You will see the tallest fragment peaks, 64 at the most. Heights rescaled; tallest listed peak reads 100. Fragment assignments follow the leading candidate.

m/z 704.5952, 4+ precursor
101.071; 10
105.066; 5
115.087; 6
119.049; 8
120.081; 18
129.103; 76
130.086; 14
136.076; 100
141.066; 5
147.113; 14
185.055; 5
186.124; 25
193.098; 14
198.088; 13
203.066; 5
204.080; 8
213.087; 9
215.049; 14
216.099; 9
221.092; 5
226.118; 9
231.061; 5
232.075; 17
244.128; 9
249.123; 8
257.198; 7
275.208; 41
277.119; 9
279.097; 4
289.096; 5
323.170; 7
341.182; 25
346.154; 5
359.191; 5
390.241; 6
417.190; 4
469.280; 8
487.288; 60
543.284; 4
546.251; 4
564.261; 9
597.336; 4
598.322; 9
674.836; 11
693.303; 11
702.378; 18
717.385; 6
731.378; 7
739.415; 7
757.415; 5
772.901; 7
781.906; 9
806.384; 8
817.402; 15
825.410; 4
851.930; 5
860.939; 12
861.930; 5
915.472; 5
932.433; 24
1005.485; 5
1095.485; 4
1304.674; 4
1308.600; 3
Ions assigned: 147.113 y1+ +K; 275.208 y2+ +K; 390.241 y3+ +D; 487.288 y4+ +P; 702.378 y6+ +SQ; 817.402 y7+ +D; 932.433 y8+ +D; 1095.485 y9+ +Y; 1005.485 y18++; 232.075 b2+ +AC[Carbamidomethyl]; 289.096 b3+ +G; 417.190 b4+ +K; 564.261 b5+ +F; 693.303 b6+ +E; 806.384 b7+ +I; 674.836 b12++; 731.378 b13++ +L; 781.906 b14++ +T; 860.939 b16++ +TG; 129.103 y1-H2O+; 130.086 y1-NH3+; 257.198 y2-H2O+; 469.280 y4-H2O+; 597.336 y5-H2O+; 598.322 y5-NH3+; 546.251 b5-H2O+; 772.901 b14-H2O++; 851.930 b16-H2O++; 204.080 a2+; 185.055 int. DS-H2O; 186.124 int. GK; 193.098 int. GY-CO; 198.088 int. SQ-H2O; 203.066 int. DS; 213.087 int. PD; 216.099 int. SQ; 221.092 int. GY; 226.118 int. QP; 231.061 int. DD; 244.128 int. DK; 249.123 int. FE-CO; 277.119 int. FE; 279.097 int. YD; 341.182 int. PDK; 346.154 int. C[Carbamidomethyl]GK; 101.071 immonium Q; 120.081 immonium F; 136.076 immonium Y
Putative IDs:
* AC[Carbamidomethyl]GKFEISAIRDLTTGYDDSQPDKK (prob. 0.99)
Chemical formula: C120H191N33O43S | Theoretical neutral mass: 2814.3494 Da | Bonds covered: 17 of 24 | Source protein: Phosphopentomutase (PGM2, Q96G03) | Precursor neutral mass: 2814.352 Da | Stretches of unproven order: A1-C2, S8-D12, T15-G16, S20-Q21

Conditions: The analysed material came from Homo sapiens. Recorded for this sample: material: peripheral blood mononuclear cells; treatment: inflammatory stimulation; extract: cytoplasmic protein fraction; method: Q Exactive, shotgun LC-MS/MS. Proteins were cut into peptides with trypsin. Dissociation method: HCD.